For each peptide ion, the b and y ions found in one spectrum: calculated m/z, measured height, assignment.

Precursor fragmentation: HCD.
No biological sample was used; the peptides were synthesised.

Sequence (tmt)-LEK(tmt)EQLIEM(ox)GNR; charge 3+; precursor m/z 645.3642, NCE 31
(721.437,100)[b8^2] (600.374,88)[b6^2] (656.916,69)[b7^2] (543.832,55)[b5^2] (479.802,40)[b4^2] (880.487,29)[b11^2] (175.119,27)[y1] (493.219,18)[y4] (796.419,17)[y11^2] (343.254,16)[b1]
(415.281,15)[b3^2] (472.297,15)[b2] (731.898,15)[y10^2] (794.955,12)[b9^2] (346.183,11)[y3] (735.345,10)[y6] (823.465,10)[b10^2] (976.488,8)[y8] (622.261,7)[y5] (289.162,3)[y2]
(1105.531,3)[y9] (958.597,2)[b4] (1086.656,2)[b5] (1199.740,2)[b6]

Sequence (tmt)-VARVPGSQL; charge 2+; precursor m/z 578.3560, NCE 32
(512.809,100)[b8^2] (501.267,79)[y5] (827.473,31)[y8] (329.239,30)[b1] (556.377,24)[b3] (448.779,22)[b7^2] (655.445,22)[b4] (328.226,13)[b4^2] (260.160,12)[y2] (600.335,11)[y6]
(376.753,7)[b5^2] (405.263,7)[b6^2] (347.193,6)[y3] (896.552,6)[b7] (132.102,5)[y1] (400.276,5)[b2] (756.436,4)[y7] (809.519,3)[b6]

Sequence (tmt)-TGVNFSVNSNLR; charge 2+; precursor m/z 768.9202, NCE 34
(175.119,100)[y1] (331.218,71)[b1] (487.308,67)[b3] (601.351,60)[b4] (388.239,54)[b2] (1206.623,51)[y11] (748.419,48)[b5] (1050.533,46)[y9] (835.451,44)[b6] (789.421,34)[y7]
(934.520,32)[b7] (936.490,24)[y8] (1048.562,23)[b8] (1249.637,23)[b10] (288.203,19)[y2] (1362.721,19)[b11] (603.321,18)[y5] (489.278,15)[y4] (702.389,14)[y6] (1149.601,10)[y10]
(402.246,9)[y3] (1135.594,9)[b9]

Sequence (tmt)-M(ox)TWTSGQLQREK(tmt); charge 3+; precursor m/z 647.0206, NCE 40
(731.404,100)[y10^2] (376.276,37)[y1] (781.928,37)[y11^2] (505.318,33)[y2] (587.841,28)[y8^2] (638.365,16)[y9^2] (1174.674,16)[y8] (1275.722,16)[y9] (1563.779,15)[b11] (544.325,12)[y7^2]
(1087.642,9)[y7] (377.206,8)[b1] (331.213,5)[y3^2] (765.380,5)[b4] (789.478,5)[y4] (902.562,5)[y5] (451.785,4)[y5^2] (478.253,4)[b2] (664.333,4)[b3] (1037.492,4)[b7]
(1461.801,4)[y10] (395.243,3)[y4^2] (661.419,3)[y3] (909.434,3)[b6] (515.814,2)[y6^2] (1030.621,1)[y6]

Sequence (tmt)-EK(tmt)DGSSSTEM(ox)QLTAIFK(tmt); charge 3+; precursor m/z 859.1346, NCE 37
(523.344,100)[y2] (690.356,71)[b9^2] (376.276,69)[y1] (416.252,64)[b3^2] (808.513,52)[y5] (707.465,42)[y4] (636.428,41)[y3] (625.835,26)[b8^2] (831.498,25)[b3] (575.311,22)[b7^2]
(531.795,14)[b6^2] (921.597,14)[y6] (763.874,12)[b10^2] (1379.705,12)[b9] (359.213,11)[b1] (488.279,10)[b5^2] (827.903,8)[b11^2] (1149.615,7)[b7] (716.471,6)[b2] (975.551,6)[b5]
(1062.583,6)[b6] (888.519,5)[b4] (1250.663,5)[b8] (358.739,4)[b2^2] (444.763,4)[b4^2] (1049.656,4)[y7] (844.442,2)[y13^2] (884.445,2)[b12^2]